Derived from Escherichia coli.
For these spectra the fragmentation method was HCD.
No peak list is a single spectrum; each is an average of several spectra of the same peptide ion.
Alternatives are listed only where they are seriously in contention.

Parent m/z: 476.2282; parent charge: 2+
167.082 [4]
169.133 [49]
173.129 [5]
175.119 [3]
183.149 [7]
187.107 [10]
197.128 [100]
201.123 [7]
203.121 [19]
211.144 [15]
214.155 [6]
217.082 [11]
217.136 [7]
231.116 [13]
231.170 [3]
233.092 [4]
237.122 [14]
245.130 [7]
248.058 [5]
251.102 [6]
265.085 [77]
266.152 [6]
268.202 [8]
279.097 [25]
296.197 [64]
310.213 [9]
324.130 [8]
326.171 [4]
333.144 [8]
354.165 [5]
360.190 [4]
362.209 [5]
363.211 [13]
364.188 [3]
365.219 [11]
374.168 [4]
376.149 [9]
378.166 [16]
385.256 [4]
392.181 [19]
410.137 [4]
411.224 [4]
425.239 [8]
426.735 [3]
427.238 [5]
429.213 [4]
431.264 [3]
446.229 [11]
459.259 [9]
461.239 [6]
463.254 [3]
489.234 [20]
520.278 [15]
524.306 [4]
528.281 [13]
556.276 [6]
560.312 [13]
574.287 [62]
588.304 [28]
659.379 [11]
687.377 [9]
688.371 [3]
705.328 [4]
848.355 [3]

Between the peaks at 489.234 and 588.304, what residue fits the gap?
Peak-to-peak difference 99.070; matches valine (V), residue mass 99.068.

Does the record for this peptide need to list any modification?
None.

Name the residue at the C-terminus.
D, that is, aspartate.

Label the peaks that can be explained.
{"265.085": "y2", "296.197": "PVV internal", "588.304": "b5", "279.097": "b2", "489.234": "b4", "392.181": "b3", "560.312": "a5", "659.379": "a6", "687.377": "b6", "310.213": "IPV internal", "425.239": "DIPV internal", "251.102": "a2", "461.239": "a4", "427.238": "PVVM internal", "326.171": "DIP internal", "374.168": "b3-18", "364.188": "a3", "688.371": "b6 iso1"}

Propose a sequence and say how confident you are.
* YDIPVVMD | 99%

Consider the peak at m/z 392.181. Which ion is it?
Assignment for m/z 392.181: b3, i.e. the first 3 residues (YDI), charge 1+.

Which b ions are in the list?
b2, b3, b4, b5 and b6.

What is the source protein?
Tryptophanase (tnaA, P0A853), residues 220 to 227.

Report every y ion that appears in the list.
y2.